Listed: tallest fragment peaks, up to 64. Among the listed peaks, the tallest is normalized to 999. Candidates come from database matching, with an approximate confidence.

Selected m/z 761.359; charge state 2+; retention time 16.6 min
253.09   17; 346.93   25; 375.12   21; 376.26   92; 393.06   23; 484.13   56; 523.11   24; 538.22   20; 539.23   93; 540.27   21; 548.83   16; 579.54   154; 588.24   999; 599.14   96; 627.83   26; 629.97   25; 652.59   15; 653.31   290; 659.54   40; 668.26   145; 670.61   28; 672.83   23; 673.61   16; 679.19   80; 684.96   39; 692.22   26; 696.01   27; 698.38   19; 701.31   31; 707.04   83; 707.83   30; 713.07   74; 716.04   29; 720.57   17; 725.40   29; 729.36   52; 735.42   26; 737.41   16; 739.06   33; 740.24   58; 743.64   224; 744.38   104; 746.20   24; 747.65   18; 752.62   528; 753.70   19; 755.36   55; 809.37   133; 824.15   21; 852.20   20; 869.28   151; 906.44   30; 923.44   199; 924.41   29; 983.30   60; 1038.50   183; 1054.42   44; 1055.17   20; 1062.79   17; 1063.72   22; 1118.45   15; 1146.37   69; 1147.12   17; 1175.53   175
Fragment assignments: 346.93 is b2 | 376.26 is y1 | 484.13 is b3 | 539.23 is y2 | 540.27 is y2 isotope | 588.24 is y8++ | 599.14 is b4 | 653.31 is y3 | 668.26 is y9++ | 713.07 is b5 | 735.42 is y4-NH3 | 752.62 is precursor-H2O++ | 809.37 is y5 | 852.20 is b7-NH3 | 869.28 is b7 | 906.44 is y6-NH3 | 923.44 is y6 | 924.41 is y6 isotope | 983.30 is b8 | 1038.50 is y7 | 1146.37 is b9 | 1175.53 is y8
What it could be:
- WC[Carbamidomethyl]HDNGVNYK[TMT6plex] - firm, 99%
Modifications: carbamidomethylation on C2 and a TMT 6/10/11-plex tag on K10 | Elemental formula: C64[13C]4H97N18[15N]O19S | Calculated mass: 1520.7033 Da | Cleavages seen: 8 of 9 | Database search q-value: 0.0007 | Protein match: Fibronectin (FN1, P02751) | Location: 2341-2350 | Measured neutral mass: 1520.703 Da | Order not fixed by the main ion series: G6-V7

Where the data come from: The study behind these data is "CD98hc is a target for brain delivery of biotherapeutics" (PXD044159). The material is from Homo sapiens. The proteins were cleaved with trypsin. The spectra come from Orbitrap Fusion, and fragmentation was by CID. Fragments were measured at unit resolution, so match them within 0.5 m/z.